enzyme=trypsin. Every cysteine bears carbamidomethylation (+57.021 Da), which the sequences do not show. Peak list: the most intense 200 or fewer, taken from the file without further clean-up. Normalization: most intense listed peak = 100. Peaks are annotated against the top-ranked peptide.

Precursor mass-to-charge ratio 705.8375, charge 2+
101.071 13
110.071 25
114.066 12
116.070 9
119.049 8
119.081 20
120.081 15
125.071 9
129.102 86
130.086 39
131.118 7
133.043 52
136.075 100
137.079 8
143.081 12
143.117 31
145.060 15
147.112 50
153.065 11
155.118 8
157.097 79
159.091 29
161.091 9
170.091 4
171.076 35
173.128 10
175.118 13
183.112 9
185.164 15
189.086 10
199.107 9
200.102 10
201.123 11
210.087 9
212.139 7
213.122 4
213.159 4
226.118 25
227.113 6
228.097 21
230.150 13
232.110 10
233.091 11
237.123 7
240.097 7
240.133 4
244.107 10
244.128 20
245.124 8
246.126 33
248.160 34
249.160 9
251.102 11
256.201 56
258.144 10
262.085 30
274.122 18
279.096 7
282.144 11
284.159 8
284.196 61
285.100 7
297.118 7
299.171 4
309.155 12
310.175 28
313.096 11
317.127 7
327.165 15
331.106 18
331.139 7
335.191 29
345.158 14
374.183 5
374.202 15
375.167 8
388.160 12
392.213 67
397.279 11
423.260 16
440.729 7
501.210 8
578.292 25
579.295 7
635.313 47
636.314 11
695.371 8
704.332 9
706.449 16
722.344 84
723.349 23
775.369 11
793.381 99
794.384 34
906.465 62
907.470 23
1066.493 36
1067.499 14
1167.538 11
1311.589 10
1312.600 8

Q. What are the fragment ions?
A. 129.102 is a2+, 130.086 is y1-NH3+, 133.043 is immonium C(cam), 145.060 is int(GS), 147.112 is y1+, 157.097 is b2+, 159.091 is immonium W, 161.091 is int(ST-CO), 171.076 is int(ST-H2O), 189.086 is int(ST), 226.118 is b3-H2O+, 230.150 is y2-H2O+, 244.107 is int(GW), 244.128 is b3+, 246.126 is int(CL-CO), 248.160 is y2+, 262.085 is int(TC), 274.122 is int(CL), 327.165 is b4-H2O+, 331.139 is int(SGW), 335.191 is y3+, 345.158 is int(CLA), 374.202 is y4-H2O+, 375.167 is int(TCL), 388.160 is int(SGWG), 392.213 is y4+, 578.292 is y5+, 579.295 is y5+ isotope, 635.313 is y6+, 636.314 is y6+ isotope, 722.344 is y7+, 723.349 is y7+ isotope, 775.369 is y8-H2O+, 793.381 is y8+, 794.384 is y8+ isotope, 906.465 is y9+, 907.470 is y9+ isotope, 1066.493 is y10+, 1067.499 is y10+ isotope, 1167.538 is y11+, 1311.589 is y13+, 1312.600 is y13+ isotope

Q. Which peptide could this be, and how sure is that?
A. VGSTCLASGWGSTK (confidence 0.99)

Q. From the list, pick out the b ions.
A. b2 and b3.

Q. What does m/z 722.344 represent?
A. Peak at m/z 722.344, assigned y7+: the last 7 residues (SGWGSTK), charge 1+.